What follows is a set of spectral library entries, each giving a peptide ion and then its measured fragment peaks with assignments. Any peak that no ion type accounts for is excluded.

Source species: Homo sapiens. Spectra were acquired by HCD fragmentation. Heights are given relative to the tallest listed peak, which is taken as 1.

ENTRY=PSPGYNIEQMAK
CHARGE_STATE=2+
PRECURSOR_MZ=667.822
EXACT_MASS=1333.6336
mass/charge,intensity,label
101.072,0.21,imm Q
102.055,0.13,imm E
104.053,0.20,imm M
129.103,1.00,y1-H2O
130.087,0.32,y1-NH3
136.076,0.71,imm Y
147.113,0.69,y1
155.082,0.44,int. PG
157.097,0.70,a2
185.092,0.41,b2
200.140,0.21,y2-H2O
201.124,0.19,y2-NH3
218.150,0.27,y2
228.133,0.15,int. NI
318.145,0.14,int. PGY
349.190,0.17,y3
432.189,0.20,int. PGYN
477.250,0.18,y4
545.272,0.15,int. PGYNI
575.782,0.83,y10++
606.291,0.38,y5
674.314,0.14,int. PGYNIE
719.375,0.21,y6
833.421,0.39,y7
996.480,0.27,y8
1053.504,0.58,y9
1150.558,0.45,y10
Confidence: near certain

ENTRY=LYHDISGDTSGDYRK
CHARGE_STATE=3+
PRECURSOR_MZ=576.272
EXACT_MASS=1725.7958
mass/charge,intensity,label
110.071,0.52,imm H
129.102,0.24,y1-H2O
136.076,0.82,imm Y
147.113,0.34,y1
249.160,0.40,a2
363.182,0.35,y6++
413.706,0.20,y7++
414.210,0.54,b3
466.277,1.00,y3
529.239,0.36,b4
638.325,0.75,y5
725.356,0.73,y6
826.400,0.23,y7
901.398,0.23,b8
Confidence: near certain

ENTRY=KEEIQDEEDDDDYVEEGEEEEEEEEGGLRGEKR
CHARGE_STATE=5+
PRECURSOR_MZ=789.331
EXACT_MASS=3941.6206
mass/charge,intensity,label
136.076,1.00,imm Y
175.119,0.62,y1
187.071,0.31,int. EG
201.123,0.23,int. VE-CO
229.118,0.22,int. VE
231.061,0.19,int. DD
231.097,0.21,int. EE-CO
240.134,0.20,b2-H2O
241.082,0.56,int. EE-H2O
245.077,0.28,int. DE
258.145,0.19,b2
259.092,0.47,int. EE
298.103,0.18,int. EEG-H2O
303.214,0.50,y2
316.114,0.19,int. EEG
346.088,0.26,int. DDD
387.187,0.20,b3
436.756,0.35,y8++
461.115,0.24,int. DDDD
500.271,0.45,b4
565.799,0.45,y10++
628.329,0.36,b5
630.320,0.60,y11++
694.842,0.77,y12++
743.356,0.53,b6
759.363,0.85,y13++
814.878,0.19,y14-H2O++
823.884,0.78,y14++
872.399,0.30,b7
879.400,0.21,y15-H2O++
888.406,0.68,y15++
981.438,0.99,y17++
1045.959,0.52,y18++
1101.475,0.25,y19-H2O++
1110.480,0.62,y19++
1160.016,0.27,y20++
1461.550,0.25,b12
Confidence: near certain